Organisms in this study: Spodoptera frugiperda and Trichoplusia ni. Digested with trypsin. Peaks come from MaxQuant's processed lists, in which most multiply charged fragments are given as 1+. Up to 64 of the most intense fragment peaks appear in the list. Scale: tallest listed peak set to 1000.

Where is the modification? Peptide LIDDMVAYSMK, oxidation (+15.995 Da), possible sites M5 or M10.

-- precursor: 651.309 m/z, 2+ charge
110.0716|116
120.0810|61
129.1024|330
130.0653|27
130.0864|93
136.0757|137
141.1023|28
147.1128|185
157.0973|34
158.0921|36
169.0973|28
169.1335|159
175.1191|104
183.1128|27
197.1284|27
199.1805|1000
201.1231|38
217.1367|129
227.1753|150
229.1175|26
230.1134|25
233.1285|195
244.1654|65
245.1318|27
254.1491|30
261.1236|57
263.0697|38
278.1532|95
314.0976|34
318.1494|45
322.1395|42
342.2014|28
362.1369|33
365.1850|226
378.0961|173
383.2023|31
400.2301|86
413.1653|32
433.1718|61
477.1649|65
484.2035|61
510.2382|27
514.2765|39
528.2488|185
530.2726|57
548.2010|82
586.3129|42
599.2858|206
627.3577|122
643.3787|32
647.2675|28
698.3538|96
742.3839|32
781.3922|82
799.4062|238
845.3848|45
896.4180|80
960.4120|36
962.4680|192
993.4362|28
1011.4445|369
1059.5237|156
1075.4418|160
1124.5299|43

ion(s): y3 at 365.1850, y4 at 528.2488 and y5 at 599.2858 | fits: M5 | does not fit: M10. Answer: M5 (LIDDM[Oxidation]VAYSMK).

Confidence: 99%
Assigned peaks: 199.1805 (a2) | 1011.4445 (y9-CH4SO) | 129.1024 (y1-H2O) | 365.1850 (y3) | 599.2858 (y5) | 528.2488 (y4) | 147.1128 (y1) | 378.0961 (internal DDM[Oxidation]) | 1075.4418 (y9) | 227.1753 (b2) | 136.0757 (immonium Y) | 698.3538 (y6) | 278.1532 (y2) | 130.0864 (y1-NH3) | 781.3922 (y7-CH4SO) | 896.4180 (y8-CH4SO) | 477.1649 (internal DDM[Oxidation]V) | 433.1718 (internal DM[Oxidation]VA) | 261.1236 (y2-NH3) | 845.3848 (y7) | 318.1494 (internal M[Oxidation]VA) | 1124.5299 (y10-CH4SO) | 322.1395 (internal AYS) | 201.1231 (internal ID-CO) | 263.0697 (internal DM[Oxidation]) | 960.4120 (y8) | 362.1369 (internal DM[Oxidation]V) | 342.2014 (b3) | 510.2382 (y4-H2O) | 229.1175 (internal ID)